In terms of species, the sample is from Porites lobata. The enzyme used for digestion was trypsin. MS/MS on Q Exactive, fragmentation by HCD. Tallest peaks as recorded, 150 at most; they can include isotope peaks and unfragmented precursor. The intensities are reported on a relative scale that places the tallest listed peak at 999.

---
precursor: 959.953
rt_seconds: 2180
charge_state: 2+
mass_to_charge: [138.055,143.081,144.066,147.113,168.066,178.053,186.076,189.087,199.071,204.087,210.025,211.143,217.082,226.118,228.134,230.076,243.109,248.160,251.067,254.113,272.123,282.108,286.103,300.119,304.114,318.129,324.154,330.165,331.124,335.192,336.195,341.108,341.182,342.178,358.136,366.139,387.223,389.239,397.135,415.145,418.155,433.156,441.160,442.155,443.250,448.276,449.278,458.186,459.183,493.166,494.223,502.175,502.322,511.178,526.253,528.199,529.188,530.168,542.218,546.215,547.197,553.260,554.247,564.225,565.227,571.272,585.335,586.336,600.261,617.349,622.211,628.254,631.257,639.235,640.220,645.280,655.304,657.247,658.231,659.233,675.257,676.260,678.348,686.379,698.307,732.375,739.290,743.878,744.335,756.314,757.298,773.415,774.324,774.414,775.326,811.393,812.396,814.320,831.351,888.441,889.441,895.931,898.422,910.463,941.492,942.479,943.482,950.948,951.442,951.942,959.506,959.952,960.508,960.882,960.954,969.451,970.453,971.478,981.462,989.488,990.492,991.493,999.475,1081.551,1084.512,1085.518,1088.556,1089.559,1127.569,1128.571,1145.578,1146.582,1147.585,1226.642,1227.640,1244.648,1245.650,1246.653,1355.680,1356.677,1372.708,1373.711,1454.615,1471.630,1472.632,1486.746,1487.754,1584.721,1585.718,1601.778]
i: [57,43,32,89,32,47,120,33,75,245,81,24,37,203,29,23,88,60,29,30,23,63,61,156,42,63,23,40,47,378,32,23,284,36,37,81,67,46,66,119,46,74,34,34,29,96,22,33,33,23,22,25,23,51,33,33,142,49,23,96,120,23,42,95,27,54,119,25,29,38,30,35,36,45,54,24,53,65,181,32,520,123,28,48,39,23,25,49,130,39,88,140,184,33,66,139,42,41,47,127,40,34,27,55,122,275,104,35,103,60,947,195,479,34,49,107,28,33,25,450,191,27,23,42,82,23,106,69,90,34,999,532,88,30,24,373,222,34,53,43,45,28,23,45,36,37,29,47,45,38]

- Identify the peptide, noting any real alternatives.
  [+42.0106]-SSTDNQVGVTDSTHISTK
Chance of being right: 0.99

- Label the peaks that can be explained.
  147.113 -> y1; 189.087 -> a2; 199.071 -> b2-H2O; 217.082 -> b2; 228.134 -> internal QV; 230.076 -> internal DN; 243.109 -> internal NQ; 248.160 -> y2; 286.103 -> internal STD-H2O; 300.119 -> b3-H2O; 304.114 -> internal STD; 318.129 -> b3; 331.124 -> internal TDN; 335.192 -> y3; 336.195 -> y3 isotope; 342.178 -> internal NQV; 358.136 -> internal DNQ; 415.145 -> b4-H2O; 418.155 -> internal STDN; 433.156 -> b4; 448.276 -> y4; 449.278 -> y4 isotope; 459.183 -> internal TDNQ; 529.188 -> b5-H2O; 530.168 -> b5-NH3; 547.197 -> b5; 585.335 -> y5; 586.336 -> y5 isotope; 657.247 -> b6-H2O; 658.231 -> b6-NH3; 659.233 -> b6-NH3 isotope; 675.257 -> b6; 676.260 -> b6 isotope; 678.348 -> y13-NH3++; 686.379 -> y6; 743.878 -> y14++; 756.314 -> b7-H2O; 757.298 -> b7-NH3; 773.415 -> y7; 774.324 -> b7; 774.414 -> y7 isotope; 775.326 -> b7 isotope; 814.320 -> b8-NH3; 831.351 -> b8; 888.441 -> y8; 889.441 -> y8 isotope; 950.948 -> precursor-H2O++; 951.442 -> precursor-NH3++; 951.942 -> precursor-NH3++ isotope; 959.952 -> precursor++; 971.478 -> y9-H2O; 989.488 -> y9; 990.492 -> y9 isotope; 991.493 -> y9 2nd isotope; 1088.556 -> y10; 1089.559 -> y10 isotope; 1127.569 -> y11-H2O; 1128.571 -> y11-H2O isotope; 1145.578 -> y11; 1146.582 -> y11 isotope; 1147.585 -> y11 2nd isotope; 1226.642 -> y12-H2O; 1227.640 -> y12-H2O isotope; 1244.648 -> y12; 1245.650 -> y12 isotope; 1246.653 -> y12 2nd isotope; 1355.680 -> y13-NH3; 1356.677 -> y13-NH3 isotope; 1372.708 -> y13; 1373.711 -> y13 isotope; 1471.630 -> b14; 1472.632 -> b14 isotope; 1486.746 -> y14; 1487.754 -> y14 isotope; 1584.721 -> b15; 1585.718 -> b15 isotope; 1601.778 -> y15

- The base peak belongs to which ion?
  That peak, m/z 1145.578, is y11: the last 11 residues (GVTDSTHISTK), charge 1+.

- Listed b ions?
  b2, b3, b4, b5, b6, b7, b8, b14 and b15.

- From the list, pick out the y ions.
  y1, y2, y3, y4, y5, y6, y7, y8, y9, y10, y11, y12, y13, y14 and y15.